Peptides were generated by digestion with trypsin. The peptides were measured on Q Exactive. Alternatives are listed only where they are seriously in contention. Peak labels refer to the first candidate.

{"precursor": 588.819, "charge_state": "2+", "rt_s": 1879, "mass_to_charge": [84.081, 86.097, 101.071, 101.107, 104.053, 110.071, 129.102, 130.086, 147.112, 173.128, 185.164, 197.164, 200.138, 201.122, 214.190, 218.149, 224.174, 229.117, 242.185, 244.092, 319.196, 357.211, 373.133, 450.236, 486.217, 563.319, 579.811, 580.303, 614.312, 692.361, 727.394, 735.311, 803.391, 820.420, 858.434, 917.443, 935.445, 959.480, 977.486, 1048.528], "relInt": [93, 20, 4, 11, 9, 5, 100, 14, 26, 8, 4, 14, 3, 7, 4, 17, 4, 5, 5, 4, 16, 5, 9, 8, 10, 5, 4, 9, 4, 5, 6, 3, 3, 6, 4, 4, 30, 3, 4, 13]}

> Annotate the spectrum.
[(84.08, "imm(K-NH3)"), (86.10, "imm(L/I)"), (101.07, "imm(Q)"), (101.11, "a1"), (104.05, "imm(M)"), (129.10, "y1-H2O"), (130.09, "y1-NH3"), (147.11, "y1"), (200.14, "y2-H2O"), (201.12, "y2-NH3"), (214.19, "a2"), (218.15, "y2"), (224.17, "b2-H2O"), (229.12, "ID internal"), (242.19, "b2"), (244.09, "DQ internal"), (319.20, "y3"), (357.21, "b3"), (373.13, "DQE internal"), (450.24, "y4"), (486.22, "IDQE internal"), (563.32, "y5"), (579.81, "p-H2O++"), (580.30, "p-NH3++"), (614.31, "b5"), (692.36, "y6"), (727.39, "b6"), (803.39, "y7-NH3"), (820.42, "y7"), (858.43, "b7"), (917.44, "y8-H2O"), (935.45, "y8"), (959.48, "b8"), (1048.53, "y9")]

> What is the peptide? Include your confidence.
KIDQELMTAK
Reliability: confident, 99%

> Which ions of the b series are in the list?
b2, b3, b5, b6, b7 and b8.

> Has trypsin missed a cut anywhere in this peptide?
1, C-terminal to K1.

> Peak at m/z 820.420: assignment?
The ion y7 accounts for m/z 820.420: the last 7 residues (QELMTAK), charge 1+.

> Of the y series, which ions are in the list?
y1, y2, y3, y4, y5, y6, y7, y8 and y9.